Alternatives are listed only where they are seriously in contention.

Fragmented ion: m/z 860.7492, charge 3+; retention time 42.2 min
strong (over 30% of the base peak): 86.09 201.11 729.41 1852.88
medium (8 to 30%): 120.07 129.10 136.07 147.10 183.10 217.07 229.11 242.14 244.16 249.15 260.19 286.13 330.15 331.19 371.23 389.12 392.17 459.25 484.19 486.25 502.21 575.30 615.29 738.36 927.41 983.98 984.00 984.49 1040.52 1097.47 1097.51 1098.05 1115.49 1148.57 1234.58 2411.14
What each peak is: y15 at 1852.88, b5 at 502.21, y5 at 575.30, y6 at 738.36, b6 at 615.29, b5-H2O at 484.19, y18^2 at 1097.51, y3-H2O at 371.23
Ranking:
#1 LGDTDLIAEVEH[+57.0215]DYTIYGEELK | 0.25
#2 LGDTDLIAEVEHD[+57.0215]YTIYGEELK | 0.05

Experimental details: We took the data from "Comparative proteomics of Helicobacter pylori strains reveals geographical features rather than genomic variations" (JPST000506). Sample details: organism: Helicobacter pylori. Proteins were digested with trypsin.